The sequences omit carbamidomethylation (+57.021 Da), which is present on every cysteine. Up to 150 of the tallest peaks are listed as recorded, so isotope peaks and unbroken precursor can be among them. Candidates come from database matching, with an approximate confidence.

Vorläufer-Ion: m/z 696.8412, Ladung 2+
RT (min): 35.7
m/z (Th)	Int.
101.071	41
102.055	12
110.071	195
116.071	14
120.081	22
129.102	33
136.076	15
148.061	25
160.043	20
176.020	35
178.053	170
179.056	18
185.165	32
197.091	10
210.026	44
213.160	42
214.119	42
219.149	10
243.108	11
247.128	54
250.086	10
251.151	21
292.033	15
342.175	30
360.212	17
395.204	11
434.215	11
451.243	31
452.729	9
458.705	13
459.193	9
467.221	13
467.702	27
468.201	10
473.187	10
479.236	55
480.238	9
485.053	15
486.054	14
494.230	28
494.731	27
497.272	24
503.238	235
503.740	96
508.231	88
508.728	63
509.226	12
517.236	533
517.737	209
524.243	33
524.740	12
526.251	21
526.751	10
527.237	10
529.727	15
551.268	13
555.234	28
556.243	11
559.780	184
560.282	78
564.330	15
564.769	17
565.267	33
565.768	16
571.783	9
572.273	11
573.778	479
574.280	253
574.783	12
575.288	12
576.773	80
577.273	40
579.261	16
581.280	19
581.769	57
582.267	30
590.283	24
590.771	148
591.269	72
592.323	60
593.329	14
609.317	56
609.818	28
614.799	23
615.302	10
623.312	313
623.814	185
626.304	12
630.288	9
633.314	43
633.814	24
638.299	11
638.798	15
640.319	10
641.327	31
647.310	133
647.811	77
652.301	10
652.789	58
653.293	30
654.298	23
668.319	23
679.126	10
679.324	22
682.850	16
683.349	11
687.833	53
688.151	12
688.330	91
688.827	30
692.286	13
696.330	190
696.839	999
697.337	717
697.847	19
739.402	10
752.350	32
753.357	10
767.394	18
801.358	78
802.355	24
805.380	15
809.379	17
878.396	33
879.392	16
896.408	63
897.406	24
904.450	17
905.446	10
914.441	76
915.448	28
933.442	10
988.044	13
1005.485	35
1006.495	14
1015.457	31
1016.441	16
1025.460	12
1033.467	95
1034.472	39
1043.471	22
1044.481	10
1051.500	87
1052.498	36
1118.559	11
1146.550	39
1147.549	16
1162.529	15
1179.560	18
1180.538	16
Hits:
- VNQHLCGSHLVE 99%
Modifications: only the fixed ones
Chemical formula: C58H93N19O19S
Precursor error: +4.5 ppm
Bond coverage: 11 of 11
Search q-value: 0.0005
Matched peaks:
101.071: imm(Q)
102.055: imm(E)
110.071: imm(H)
148.061: y1
185.165: int. LV-CO
197.091: b2-NH3
213.160: int. LV
214.119: b2
243.108: int. NQ
247.128: y2
251.151: int. HL
342.175: b3
360.212: y3
395.204: int. GSHL
451.243: a4
468.201: int. HLCG
479.236: b4
480.238: b4 iso1
497.272: y4
508.231: b9-H2O++
508.728: b9-H2O++ iso1
509.226: b9-H2O++ iso2
517.236: b9++
517.737: b9++ iso1
526.251: y9++
526.751: y9++ iso1
564.330: a5
564.769: b10-H2O++
565.267: b10-NH3++
565.768: b10-NH3++ iso1
573.778: b10++
574.280: b10++ iso1
574.783: b10++ iso2
575.288: b10++ iso3
581.280: y10-H2O++
581.769: y10-NH3++
582.267: y10-NH3++ iso1
590.283: y10++
592.323: b5
593.329: b5 iso1
614.799: b11-NH3++
615.302: b11-NH3++ iso1
623.312: b11++
623.814: b11++ iso1
638.299: y11-H2O++
638.798: y11-H2O++ iso1
641.327: y6
647.310: y11++
647.811: y11++ iso1
687.833: p-H2O++
688.330: p-NH3++
688.827: p-NH3++ iso1
696.839: p++
697.337: p++ iso1
752.350: b6
753.357: b6 iso1
801.358: y7
802.355: y7 iso1
809.379: b7
878.396: b8-H2O
879.392: b8-H2O iso1
896.408: b8
897.406: b8 iso1
914.441: y8
915.448: y8 iso1
1015.457: b9-H2O
1016.441: b9-NH3
1033.467: b9
1034.472: b9 iso1
1051.500: y9
1052.498: y9 iso1
1118.559: a10
1146.550: b10
1147.549: b10 iso1
1162.529: y10-NH3
1179.560: y10

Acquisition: Organism(s): Homo sapiens. Conditions of this sample: genotype: wild type. Digestion: none; peptides measured without protease treatment. The instrument used was Orbitrap Exploris 480.